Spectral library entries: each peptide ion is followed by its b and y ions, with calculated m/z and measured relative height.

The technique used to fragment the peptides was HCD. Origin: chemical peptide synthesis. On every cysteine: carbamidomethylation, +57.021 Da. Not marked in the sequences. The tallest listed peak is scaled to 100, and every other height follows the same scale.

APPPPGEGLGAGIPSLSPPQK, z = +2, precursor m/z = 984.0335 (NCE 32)
147.113 | 2 "y1"
169.097 | 46 "b2"
266.150 | 23 "b3"
275.171 | 2 "y2"
363.203 | 10 "b4"
372.224 | 15 "y3"
469.277 | 100 "y4"
556.309 | 17 "y5"
646.320 | 2 "b7"
669.393 | 2 "y6"
756.425 | 1 "y7"
802.936 | 11 "y17^2"
816.425 | 3 "b9"
851.462 | 63 "y18^2"
853.478 | 43 "y8"
873.446 | 2 "b10"
899.989 | 77 "y19^2"
944.484 | 1 "b11"
948.515 | 29 "y20^2"
966.562 | 2 "y9"
1001.505 | 2 "b12"
1023.583 | 7 "y10"
1094.620 | 2 "y11"
1114.589 | 5 "b13"
1151.642 | 9 "y12"
1264.726 | 2 "y13"
1321.747 | 8 "y14"
1498.790 | 3 "b17"
1507.812 | 4 "y16"
1604.864 | 17 "y17"
1701.917 | 19 "y18"
1798.970 | 20 "y19"

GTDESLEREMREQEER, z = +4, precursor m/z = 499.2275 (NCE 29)
159.076 | 5 "b2"
175.119 | 1 "y1"
304.162 | 4 "y2"
421.535 | 2 "y9^3"
464.549 | 2 "y10^3"
489.227 | 5 "y7^2"
502.244 | 3 "y11^3"
531.255 | 14 "y12^3"
574.269 | 25 "y13^3"
607.264 | 2 "b15^3"
612.611 | 100 "y14^3"

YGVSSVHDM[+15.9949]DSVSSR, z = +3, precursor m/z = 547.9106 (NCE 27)
221.092 | 29 "b2"
320.160 | 5 "b3"
349.183 | 5 "y3"
448.251 | 2 "y4"
525.219 | 15 "y9^2"
535.283 | 5 "y5"
574.754 | 6 "y10^2"
618.270 | 18 "y11^2"
650.310 | 2 "y6"
661.786 | 95 "y12^2"
711.320 | 48 "y13^2"
739.831 | 100 "y14^2"
797.346 | 2 "y7"
912.373 | 6 "y8"
1049.432 | 5 "y9"